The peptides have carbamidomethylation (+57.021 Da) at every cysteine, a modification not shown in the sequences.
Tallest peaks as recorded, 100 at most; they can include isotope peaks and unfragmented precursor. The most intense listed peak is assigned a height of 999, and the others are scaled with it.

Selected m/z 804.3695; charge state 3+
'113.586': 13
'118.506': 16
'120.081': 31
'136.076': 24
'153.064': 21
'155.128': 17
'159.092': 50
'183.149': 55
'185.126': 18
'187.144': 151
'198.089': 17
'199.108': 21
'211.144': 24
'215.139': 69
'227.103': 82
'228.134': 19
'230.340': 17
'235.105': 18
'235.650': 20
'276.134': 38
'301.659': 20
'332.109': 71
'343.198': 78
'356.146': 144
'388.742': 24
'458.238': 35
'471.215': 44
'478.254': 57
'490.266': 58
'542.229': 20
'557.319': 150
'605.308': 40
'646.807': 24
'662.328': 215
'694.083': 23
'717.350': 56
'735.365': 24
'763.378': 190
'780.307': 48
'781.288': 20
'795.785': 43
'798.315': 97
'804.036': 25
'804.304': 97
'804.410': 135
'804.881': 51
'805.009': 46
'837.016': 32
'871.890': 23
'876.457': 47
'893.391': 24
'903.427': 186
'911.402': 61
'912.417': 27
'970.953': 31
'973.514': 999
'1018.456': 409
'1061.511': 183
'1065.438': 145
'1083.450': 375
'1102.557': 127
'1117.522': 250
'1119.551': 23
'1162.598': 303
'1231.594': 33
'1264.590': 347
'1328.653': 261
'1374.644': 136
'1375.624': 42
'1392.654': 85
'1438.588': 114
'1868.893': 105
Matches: {"ESGHSNWLGDPEEPLTGFSWR[Label:13C(6)15N(4)]": 0.99}
Chemical formula: C101[13C]6H149N25[15N]4O35; Calculated mass: 2410.0854 Da; Error: +0.5 ppm; Matched intensity: 51%; Bonds covered: 12 of 20; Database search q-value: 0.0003; Taxon: Homo sapiens; Residues whose order the peaks leave open: E1-W7, G9-D10, S19-W20
What each peak is: 120.08 = Imm-F; 159.09 = Imm-W; 183.15 = internal PL-CO; 185.13 = y1; 187.14 = internal LT-CO; 199.11 = internal PE-CO; 211.14 = internal PL; 215.14 = internal LT; 227.10 = internal PE; 356.15 = internal PEE; 458.24 = y3; 478.25 = y8-H2O++; 542.23 = b10++; 605.31 = y4; 662.33 = y5; 763.38 = y6; 780.31 = b7-H2O; 781.29 = b7-NH3; 798.32 = b7; 876.46 = y7; 893.39 = b8-H2O; 911.40 = b8; 973.51 = y8; 1065.44 = b10-H2O; 1083.45 = b10; 1102.56 = y9; 1231.59 = y10; 1328.65 = y11; 1438.59 = b13

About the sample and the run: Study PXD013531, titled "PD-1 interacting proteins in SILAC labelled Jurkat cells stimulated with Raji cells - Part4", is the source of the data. Sample source (organism): Homo sapiens. Enzyme: trypsin. The instrument used was Orbitrap Fusion Lumos. Where isotope peaks gave a fragment's charge, it was converted to its singly charged m/z.